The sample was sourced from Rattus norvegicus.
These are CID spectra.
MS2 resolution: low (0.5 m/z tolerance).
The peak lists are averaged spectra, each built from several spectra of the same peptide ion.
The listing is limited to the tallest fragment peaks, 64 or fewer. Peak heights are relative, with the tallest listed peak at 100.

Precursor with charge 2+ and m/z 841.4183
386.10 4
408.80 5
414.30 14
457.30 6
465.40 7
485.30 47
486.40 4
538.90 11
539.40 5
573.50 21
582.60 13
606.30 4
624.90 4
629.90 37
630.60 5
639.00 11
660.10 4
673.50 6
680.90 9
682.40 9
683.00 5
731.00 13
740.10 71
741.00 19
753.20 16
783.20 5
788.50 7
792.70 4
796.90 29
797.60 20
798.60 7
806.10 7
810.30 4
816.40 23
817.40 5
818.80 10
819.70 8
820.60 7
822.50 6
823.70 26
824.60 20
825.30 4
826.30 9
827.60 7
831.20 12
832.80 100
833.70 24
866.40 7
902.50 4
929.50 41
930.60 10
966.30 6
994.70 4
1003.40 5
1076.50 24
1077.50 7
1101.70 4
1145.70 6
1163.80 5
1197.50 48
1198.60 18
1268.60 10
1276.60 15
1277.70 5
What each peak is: 606.30 is y6, 753.20 is y7 +F, 866.40 is y8 +I, 1003.40 is y9 +H, 1197.50 is y11 +PP, 1268.60 is y12 +A, 414.30 is b3 +RQE, 485.30 is b4 +A, 816.40 is b7 +PPH, 929.50 is b8 +I, 1076.50 is b9 +F, 538.90 is b9^2+, 1276.60 is b11 +SI, 639.00 is b11^2+, 682.40 is b12^2+ +S, 740.10 is b13^2+ +D, 796.90 is b14^2+ +N, 1145.70 is b10-H2O, 386.10 is a3, 457.30 is a4, 832.80 is parent-H2O^2+, 486.40 is b4 M+1, 817.40 is b7 M+1, 930.60 is b8 M+1, 1077.50 is b9 M+1, 1198.60 is y11 M+1, 1277.70 is b11 M+1
Proposed peptides: {"RQEAPPHIFSISDNA": "very strong, 99%"}
Calculated mass: 1680.8220 Da | Share of listed intensity explained: 60% | Bonds covered: 10 of 14 | Order not shown by the fragments: R1-E3, S10-I11